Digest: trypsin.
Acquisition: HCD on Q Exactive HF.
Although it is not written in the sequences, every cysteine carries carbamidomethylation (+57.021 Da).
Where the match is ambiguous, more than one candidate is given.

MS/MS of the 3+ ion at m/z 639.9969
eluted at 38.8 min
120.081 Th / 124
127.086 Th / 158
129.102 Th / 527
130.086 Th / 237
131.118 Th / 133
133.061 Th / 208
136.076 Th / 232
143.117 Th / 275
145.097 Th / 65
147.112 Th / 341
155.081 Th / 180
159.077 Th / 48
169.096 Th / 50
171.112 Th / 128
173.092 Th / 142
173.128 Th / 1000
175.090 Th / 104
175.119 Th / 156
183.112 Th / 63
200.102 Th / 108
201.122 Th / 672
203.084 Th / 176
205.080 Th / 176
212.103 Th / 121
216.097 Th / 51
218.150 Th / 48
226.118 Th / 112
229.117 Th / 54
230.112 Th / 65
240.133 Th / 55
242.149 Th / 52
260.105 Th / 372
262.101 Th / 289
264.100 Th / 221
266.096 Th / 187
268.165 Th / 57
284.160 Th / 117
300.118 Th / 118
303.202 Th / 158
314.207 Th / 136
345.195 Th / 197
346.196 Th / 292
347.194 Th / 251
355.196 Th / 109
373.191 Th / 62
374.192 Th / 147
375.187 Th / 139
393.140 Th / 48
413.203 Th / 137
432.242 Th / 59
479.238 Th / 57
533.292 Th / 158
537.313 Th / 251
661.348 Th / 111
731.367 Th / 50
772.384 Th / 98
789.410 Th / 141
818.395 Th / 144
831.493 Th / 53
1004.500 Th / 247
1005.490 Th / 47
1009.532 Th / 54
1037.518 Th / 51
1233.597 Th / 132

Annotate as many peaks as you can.
129.102 -> y1-H2O; 130.086 -> y1-NH3; 147.112 -> y1; 173.128 -> a2; 183.112 -> b2-H2O; 201.122 -> b2; 303.202 -> y3; 314.207 -> b3; 432.242 -> y4; 533.292 -> y5; 661.348 -> y6; 772.384 -> y7-NH3; 789.410 -> y7; 1004.500 -> y9; 1233.597 -> y11

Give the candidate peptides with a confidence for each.
1) SLIATAQTQSQQQTEGVK, 99%

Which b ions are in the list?
b2 and b3.